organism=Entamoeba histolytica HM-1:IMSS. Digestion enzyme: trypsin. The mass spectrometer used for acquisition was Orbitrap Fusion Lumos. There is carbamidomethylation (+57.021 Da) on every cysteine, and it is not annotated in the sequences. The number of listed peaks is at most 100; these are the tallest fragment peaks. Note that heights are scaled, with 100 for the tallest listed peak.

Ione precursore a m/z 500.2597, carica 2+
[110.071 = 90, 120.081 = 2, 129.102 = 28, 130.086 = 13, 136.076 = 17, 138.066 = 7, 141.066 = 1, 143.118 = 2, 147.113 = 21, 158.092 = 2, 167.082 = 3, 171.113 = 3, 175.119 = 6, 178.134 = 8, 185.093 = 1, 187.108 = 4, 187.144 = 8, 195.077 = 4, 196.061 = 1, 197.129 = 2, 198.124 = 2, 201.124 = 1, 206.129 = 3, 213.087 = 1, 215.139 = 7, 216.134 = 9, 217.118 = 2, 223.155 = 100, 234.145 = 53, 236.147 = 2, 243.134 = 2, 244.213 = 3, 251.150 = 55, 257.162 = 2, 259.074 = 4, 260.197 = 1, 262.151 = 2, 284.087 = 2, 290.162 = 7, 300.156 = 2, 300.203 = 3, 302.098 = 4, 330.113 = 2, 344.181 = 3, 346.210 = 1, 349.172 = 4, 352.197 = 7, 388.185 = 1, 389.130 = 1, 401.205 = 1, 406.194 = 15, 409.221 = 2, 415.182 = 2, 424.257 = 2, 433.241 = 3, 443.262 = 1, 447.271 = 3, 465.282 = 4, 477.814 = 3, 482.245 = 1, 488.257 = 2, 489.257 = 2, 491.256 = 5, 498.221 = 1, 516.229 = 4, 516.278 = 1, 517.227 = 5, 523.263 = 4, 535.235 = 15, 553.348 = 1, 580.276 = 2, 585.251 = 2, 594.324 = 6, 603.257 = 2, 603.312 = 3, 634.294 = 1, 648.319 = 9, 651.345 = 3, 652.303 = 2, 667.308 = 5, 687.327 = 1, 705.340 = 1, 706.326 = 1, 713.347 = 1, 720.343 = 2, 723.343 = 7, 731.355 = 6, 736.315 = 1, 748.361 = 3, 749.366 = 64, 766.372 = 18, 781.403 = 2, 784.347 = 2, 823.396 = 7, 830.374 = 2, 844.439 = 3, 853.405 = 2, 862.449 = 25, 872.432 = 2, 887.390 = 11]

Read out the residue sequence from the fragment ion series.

The precursor has m/z 500.2597 and charge 2+, which gives a neutral mass of 998.505 Da.

y series from the C-terminal end, starting value H2O + H+ (19.018):
y1 147.113: +128.095 = K
y2 234.145: +87.032 = S
y3 349.172: +115.027 = D
y4 406.194: +57.022 = G
y5 535.235: +129.041 = E
y6 648.319: +113.084 = L/I
y7 749.366: +101.047 = T
y8 862.449: +113.083 = L/I
Remainder from the last y ion to MH+: 137.06 = H

The b ions, taken from the N-terminus, build up from a proton (1.007):
b2 251.150: +250.143 = a gap consistent with H + L/I
b3 352.197: +101.047 = T
b4 465.282: +113.085 = L/I
b5 594.324: +129.042 = E
b6 651.345: +57.021 = G
b7 766.372: +115.027 = D
b8 853.405: +87.033 = S
Delta mass, final b ion to full peptide (MH+ minus water): 128.10 = K

HITLEGDSK, calculated mass 998.503 Da, is the peptide that was matched. These steps cannot tell L from I.

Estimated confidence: 0.99
Fragment ions:
y1: 147.11
y2: 234.15
y3: 349.17
y4: 406.19
y5: 535.24
y6: 648.32
y7: 749.37
y8: 862.45
b2: 251.15
b3: 352.20
b4: 465.28
b5: 594.32
b6: 651.35
b7: 766.37
b8: 853.41
y1-H2O: 129.10
y1-NH3: 130.09
y2-H2O: 216.13
y2-NH3: 217.12
y4-H2O: 388.19
y5-H2O: 517.23
y7-H2O: 731.36
y8-H2O: 844.44
b4-H2O: 447.27
b7-H2O: 748.36
a2: 223.16
precursor-H2O++: 491.26
internal IT-CO: 187.14
internal IT-H2O: 197.13
internal IT: 215.14
internal LE: 243.13
internal EGD-H2O: 284.09
internal LEG: 300.16
internal EGD: 302.10
internal TLE: 344.18
internal EGDS: 389.13
internal TLEG: 401.21
internal LEGD: 415.18
imm. H: 110.07
Probable second peptide in the scan: LGYSM[+15.9949]SAQK (2+, m/z 500.74): b2 171.11, y3 346.21, y4 433.24, y5 580.28, y6 667.31, y7 830.37, y8 887.39